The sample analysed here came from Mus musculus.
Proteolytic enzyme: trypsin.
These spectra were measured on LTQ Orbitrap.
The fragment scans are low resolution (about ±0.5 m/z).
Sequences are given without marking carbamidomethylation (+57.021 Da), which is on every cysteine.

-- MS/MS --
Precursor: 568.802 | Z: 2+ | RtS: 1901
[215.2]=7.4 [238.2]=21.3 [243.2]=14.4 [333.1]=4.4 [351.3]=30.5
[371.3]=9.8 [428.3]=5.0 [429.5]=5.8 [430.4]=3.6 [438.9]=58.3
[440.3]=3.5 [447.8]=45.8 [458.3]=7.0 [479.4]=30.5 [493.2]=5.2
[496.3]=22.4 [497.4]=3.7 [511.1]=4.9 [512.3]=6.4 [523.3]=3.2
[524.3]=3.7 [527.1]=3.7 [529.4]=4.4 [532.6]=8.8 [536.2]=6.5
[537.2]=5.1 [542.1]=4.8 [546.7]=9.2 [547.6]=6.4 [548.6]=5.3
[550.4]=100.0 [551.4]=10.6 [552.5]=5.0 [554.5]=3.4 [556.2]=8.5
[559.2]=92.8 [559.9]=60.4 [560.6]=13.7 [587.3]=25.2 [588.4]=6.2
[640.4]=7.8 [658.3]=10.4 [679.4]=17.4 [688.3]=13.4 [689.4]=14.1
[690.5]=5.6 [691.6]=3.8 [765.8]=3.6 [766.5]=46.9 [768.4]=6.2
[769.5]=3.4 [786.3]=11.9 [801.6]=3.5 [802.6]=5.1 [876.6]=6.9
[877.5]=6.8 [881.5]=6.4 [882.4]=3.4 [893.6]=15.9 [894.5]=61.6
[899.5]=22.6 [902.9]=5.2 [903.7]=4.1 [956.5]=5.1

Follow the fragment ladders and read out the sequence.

The precursor ion at m/z 568.802 carries charge 2+, so its neutral mass is 1135.589 Da.

We read the y series from the C-terminus, starting from water plus a proton (19.018):
y 238.2: +219.2 = a gap that this step does not resolve
y 351.3: +113.1 = L/I
y 479.4: +128.1 = K/Q
y 550.4: +71.0 = A
y 679.4: +129.0 = E
y 766.5: +87.1 = S
y 894.5: +128.0 = K/Q
What remains between the final y ion and the whole peptide (MH+)? 242.1 = a gap, perhaps E + L/I, or K/Q + N

b series from the N-terminal end, starting value H+ (1.007):
b2 243.2: +242.2 = a gap, perhaps E + L/I, or K/Q + N
b3 371.3: +128.1 = K/Q
b4 458.3: +87.0 = S
b5 587.3: +129.0 = E
b6 658.3: +71.0 = A
b7 786.3: +128.0 = K/Q
b8 899.5: +113.2 = L/I
b9 956.5: +57.0 = G
From the final b ion to the full peptide (MH+, water subtracted): 162.1 = a gap that this step does not resolve

Together the steps give <242.2>(K/Q)SEA(K/Q)LG<162.1>, with each open stretch written as its mass. Each L may be isoleucine.

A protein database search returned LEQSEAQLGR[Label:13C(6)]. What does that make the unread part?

LE accounts for the 242.2 gap (calc. 242.127).
R[Label:13C(6)] accounts for the 162.1 gap (calc. 162.121).
Calculated mass 1135.593 Da; observed 1135.589 Da.

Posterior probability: 99%
Labelled peaks: y2 at 238.2, y3 at 351.3, y4 at 479.4, y5 at 550.4, y6 at 679.4, y7 at 766.5, y8 at 894.5, y8++ at 447.8, y9++ at 512.3, b2 at 243.2, b3 at 371.3, b4 at 458.3, b5 at 587.3, b6 at 658.3, b7 at 786.3, b8 at 899.5, b9 at 956.5, y8-H2O at 876.6, b4-H2O at 440.3, b6-H2O at 640.4, b7-H2O at 768.4, b8-H2O at 881.5, a2 at 215.2, p-H2O++ at 559.9, y5 M+1 at 551.4, b5 M+1 at 588.4